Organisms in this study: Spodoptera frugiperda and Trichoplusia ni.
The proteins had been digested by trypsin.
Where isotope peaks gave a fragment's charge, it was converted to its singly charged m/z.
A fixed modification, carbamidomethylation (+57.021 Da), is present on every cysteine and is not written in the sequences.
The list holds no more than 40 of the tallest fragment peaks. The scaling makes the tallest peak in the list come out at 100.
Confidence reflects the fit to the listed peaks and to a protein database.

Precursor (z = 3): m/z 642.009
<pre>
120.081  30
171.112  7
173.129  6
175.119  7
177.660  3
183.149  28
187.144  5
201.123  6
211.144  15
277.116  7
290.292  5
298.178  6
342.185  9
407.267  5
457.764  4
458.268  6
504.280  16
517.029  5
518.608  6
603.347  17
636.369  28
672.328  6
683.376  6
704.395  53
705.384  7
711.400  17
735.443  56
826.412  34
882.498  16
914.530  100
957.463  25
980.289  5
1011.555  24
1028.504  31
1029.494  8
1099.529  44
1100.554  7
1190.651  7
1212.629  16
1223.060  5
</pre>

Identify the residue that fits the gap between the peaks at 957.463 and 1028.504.
Gap: 71.041 | Match: alanine (A) | Residue mass: 71.037

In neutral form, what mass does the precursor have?
Computed: 1923.005 Da. Method: (m/z − 1.00728) × 3.

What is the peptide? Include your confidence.
LGISPLMLAAMN(deam)GHTAAVR
How sure: 98%

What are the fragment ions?
* 171.112 = b2+
* 175.119 = y1+
* 298.178 = ISP internal
* 342.185 = PLM internal
* 636.369 = y6-H2O+
* 672.328 = y13++
* 711.400 = y7+
* 826.412 = y8+
* 957.463 = y9+
* 1028.504 = y10+
* 1099.529 = y11+
* 1212.629 = y12+

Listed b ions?
b2.